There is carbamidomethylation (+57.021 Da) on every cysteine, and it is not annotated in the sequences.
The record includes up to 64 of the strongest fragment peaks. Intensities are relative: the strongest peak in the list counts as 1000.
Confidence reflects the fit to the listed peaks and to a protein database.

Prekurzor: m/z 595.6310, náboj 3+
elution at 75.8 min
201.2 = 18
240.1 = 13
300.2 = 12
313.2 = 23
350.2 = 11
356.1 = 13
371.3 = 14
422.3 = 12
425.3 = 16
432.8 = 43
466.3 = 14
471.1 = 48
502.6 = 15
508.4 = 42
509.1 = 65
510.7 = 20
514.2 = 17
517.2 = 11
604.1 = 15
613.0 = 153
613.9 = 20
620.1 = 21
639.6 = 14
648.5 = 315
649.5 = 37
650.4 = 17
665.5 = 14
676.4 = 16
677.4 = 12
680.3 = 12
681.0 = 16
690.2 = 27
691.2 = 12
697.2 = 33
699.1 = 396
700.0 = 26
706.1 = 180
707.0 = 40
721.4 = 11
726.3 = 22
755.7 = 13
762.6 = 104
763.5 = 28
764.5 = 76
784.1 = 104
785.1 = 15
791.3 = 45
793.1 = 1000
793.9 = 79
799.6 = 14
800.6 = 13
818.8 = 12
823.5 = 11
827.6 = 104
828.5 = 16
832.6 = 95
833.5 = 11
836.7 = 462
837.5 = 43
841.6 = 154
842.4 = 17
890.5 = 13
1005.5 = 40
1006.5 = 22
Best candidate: LSGMTGTADTEAVEFKK, 0.99
Mods: none; Molecular formula: C76H125N19O28S; Calculated mass: 1783.8662 Da; Source protein: Protein translocase subunit SecA (secA, Q6MR29); Protein positions: 369-385; Order not shown by the fragments: T7-K17
Identified fragments: 620.1 -> y_11++, 648.5 -> y_12++, 432.8 -> y_12+++, 699.1 -> y_13++, 764.5 -> y_14++, 793.1 -> y_15++, 836.7 -> y_16++, 832.6 -> y_7-H2O, 784.1 -> y_15-H2O++, 827.6 -> y_16-H2O++, 833.5 -> y_7-H2O isotope

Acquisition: Conditions of this sample: organism: Bdellovibrio bacteriovorus; material: cells; extract: sucrose gradient top fraction (soluble cytosolic proteins); method: LTQ Orbitrap Velos, CID, 120 min stepped gradient. The protease here was trypsin. Fragment ions were generated by CID. Fragment m/z values are accurate only to about 0.5.